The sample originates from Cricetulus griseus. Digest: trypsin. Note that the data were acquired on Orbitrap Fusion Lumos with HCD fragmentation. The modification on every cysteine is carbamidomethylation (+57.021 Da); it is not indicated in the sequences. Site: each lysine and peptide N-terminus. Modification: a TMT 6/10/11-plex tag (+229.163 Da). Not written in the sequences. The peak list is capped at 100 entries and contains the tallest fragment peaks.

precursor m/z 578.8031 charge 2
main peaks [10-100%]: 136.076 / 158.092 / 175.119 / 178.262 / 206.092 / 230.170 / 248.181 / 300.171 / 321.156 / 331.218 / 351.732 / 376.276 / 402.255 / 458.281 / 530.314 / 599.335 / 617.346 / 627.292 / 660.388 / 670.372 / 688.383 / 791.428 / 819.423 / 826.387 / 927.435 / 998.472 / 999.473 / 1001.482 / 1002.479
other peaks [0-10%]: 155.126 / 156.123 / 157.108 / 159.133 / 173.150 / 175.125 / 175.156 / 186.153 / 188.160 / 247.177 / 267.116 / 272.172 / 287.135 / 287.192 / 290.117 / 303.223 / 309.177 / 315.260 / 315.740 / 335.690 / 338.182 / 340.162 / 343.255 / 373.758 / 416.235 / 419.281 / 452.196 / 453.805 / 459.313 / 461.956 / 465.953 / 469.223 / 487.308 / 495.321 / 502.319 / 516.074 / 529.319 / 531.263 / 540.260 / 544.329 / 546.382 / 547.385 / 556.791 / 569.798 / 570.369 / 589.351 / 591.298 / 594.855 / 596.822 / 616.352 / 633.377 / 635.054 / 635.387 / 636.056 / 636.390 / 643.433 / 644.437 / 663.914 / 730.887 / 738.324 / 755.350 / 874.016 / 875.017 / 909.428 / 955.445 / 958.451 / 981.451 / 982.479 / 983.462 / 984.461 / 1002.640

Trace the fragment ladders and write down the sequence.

With a charge of 2+, the precursor at m/z 578.8031 amounts to 1155.592 Da as a neutral molecule.

y ladder as read from the C-terminus, with water plus a proton (19.018) as the base:
y1 175.119: +156.101 = R
y2 338.182: +163.063 = Y
y3 469.223: +131.041 = M
y4 540.260: +71.037 = A
y5 627.292: +87.032 = S
y6 755.350: +128.058 = Q
y7 826.387: +71.037 = A
Subtracting the last y ion from MH+: 330.21 = T with the terminal +229.16

With a proton (1.007) as the starting point, the b ladder from the N-terminus reads:
b1 331.218: +330.211 = T with the terminal +229.16
b2 402.255: +71.037 = A
b3 530.314: +128.059 = Q
b4 617.346: +87.032 = S
b5 688.383: +71.037 = A
b6 819.423: +131.040 = M
b7 982.479: +163.056 = Y
End of the b ladder to MH+ - H2O: 156.11 = R

Spectrum assigned to TAQSAMYR (calc. 1155.591 Da).

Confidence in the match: 0.99
Annotated peaks: 175.119 [y1] | 338.182 [y2] | 469.223 [y3] | 540.260 [y4] | 627.292 [y5] | 755.350 [y6] | 826.387 [y7] | 331.218 [b1] | 402.255 [b2] | 530.314 [b3] | 617.346 [b4] | 688.383 [b5] | 819.423 [b6] | 982.479 [b7] | 157.108 [y1-H2O] | 158.092 [y1-NH3] | 321.156 [y2-NH3] | 452.196 [y3-NH3] | 738.324 [y6-NH3] | 599.335 [b4-H2O] | 670.372 [b5-H2O] | 303.223 [a1] | 502.319 [a3] | 589.351 [a4] | 660.388 [a5] | 791.428 [a6] | 569.798 [precursor-H2O(2+)] | 287.135 [AQS internal] | 290.117 [SAM internal] | 136.076 [Imm-Y] | 230.170 [intact tag]